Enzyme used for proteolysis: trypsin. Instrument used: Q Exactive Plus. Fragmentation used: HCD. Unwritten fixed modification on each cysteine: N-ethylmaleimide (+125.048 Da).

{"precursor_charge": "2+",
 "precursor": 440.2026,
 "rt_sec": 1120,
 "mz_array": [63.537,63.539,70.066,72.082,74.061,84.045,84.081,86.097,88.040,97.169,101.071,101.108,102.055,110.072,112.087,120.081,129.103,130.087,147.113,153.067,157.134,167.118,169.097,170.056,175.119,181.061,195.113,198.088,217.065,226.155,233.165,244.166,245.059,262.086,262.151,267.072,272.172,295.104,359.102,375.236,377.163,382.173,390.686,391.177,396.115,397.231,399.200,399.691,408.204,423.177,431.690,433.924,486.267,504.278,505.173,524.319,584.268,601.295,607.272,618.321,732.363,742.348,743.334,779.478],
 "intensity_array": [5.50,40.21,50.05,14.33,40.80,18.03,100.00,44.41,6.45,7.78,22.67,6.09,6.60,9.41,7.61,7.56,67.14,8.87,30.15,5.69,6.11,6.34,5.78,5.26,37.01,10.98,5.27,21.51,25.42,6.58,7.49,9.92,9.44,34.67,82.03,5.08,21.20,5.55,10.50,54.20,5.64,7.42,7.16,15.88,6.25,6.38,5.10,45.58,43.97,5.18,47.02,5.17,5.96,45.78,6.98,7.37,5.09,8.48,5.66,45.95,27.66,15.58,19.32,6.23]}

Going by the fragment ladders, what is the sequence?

Neutral mass 878.391 Da (precursor m/z 440.2026, 2+).

Starting from water plus a proton (19.018), the y series reads from the C-terminus:
y1 175.119: +156.101 = R
y2 262.151: +87.032 = S
y3 375.236: +113.085 = L/I
y4 504.278: +129.042 = E
y5 618.321: +114.043 = N
y6 732.363: +114.042 = N
Last y -> MH+ (whole peptide): 147.03 = M(+15.99)

b series, read from the N-terminus, beginning at a proton (1.007):
b2 262.086: +261.079 = a gap consistent with M(+15.99) + N
b4 505.173: +243.087 = a gap consistent with D + Q, or E + N, or G + W
Final b -> MH+ less water: 356.21 = unidentified residues

M(ox)NNELSR, calculated mass 878.392 Da, is the peptide that was matched. The ladders do not distinguish L from I.

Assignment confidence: 99%
Identified fragments: Imm-E-H2O 84.05, Imm-L/I 86.10, Imm-E 102.06, Imm-R-NH3 112.09, y1+ 175.12, b2-CH4SO+ 198.09, b2-NH3+ 245.06, b2+ 262.09, y2+ 262.15, b3-NH3+ 359.10, y3+ 375.24, p-CH4SO++ 408.20, p-NH3++ 431.69, y4-H2O+ 486.27, y4+ 504.28, b4+ 505.17, y5-NH3+ 601.30, y5+ 618.32, y6+ 732.36